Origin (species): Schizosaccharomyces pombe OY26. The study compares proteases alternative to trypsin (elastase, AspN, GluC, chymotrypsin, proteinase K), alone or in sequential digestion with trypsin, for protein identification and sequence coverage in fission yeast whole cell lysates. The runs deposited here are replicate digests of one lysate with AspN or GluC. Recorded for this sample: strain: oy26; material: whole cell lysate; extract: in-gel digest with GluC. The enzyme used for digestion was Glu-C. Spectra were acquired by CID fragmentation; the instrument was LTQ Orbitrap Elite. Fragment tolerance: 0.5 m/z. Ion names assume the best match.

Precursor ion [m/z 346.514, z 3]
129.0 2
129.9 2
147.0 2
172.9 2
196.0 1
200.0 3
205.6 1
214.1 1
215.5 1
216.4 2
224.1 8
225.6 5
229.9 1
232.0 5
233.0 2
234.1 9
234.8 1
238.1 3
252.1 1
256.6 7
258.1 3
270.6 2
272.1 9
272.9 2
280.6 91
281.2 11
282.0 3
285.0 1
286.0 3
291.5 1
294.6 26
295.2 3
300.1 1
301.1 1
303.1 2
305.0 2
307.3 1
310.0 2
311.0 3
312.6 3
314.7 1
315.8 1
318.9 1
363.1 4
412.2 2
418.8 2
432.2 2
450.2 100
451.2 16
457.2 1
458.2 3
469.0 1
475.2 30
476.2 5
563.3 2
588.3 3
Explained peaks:
450.2	y4
475.2	b4
294.6	b5++
451.2	y4 13C
225.6	y4++
476.2	b4 13C
363.1	y3
258.1	y2-H2O
238.1	b4++
588.3	b5
Ranked matches:
* TKNMISSKE, 99%
Mods: none
Formula: C42H76N12O16S
Calculated mass: 1036.5223 Da
Explained intensity: 48%
Cleavages seen: 3 of 8
Source protein: Putative D-3-phosphoglycerate dehydrogenase (SPCC364.07, P87228)
Organism: Schizosaccharomyces pombe
Measured neutral mass: 1036.520 Da
Order not fixed by the main ion series: T1-M4, S7-E9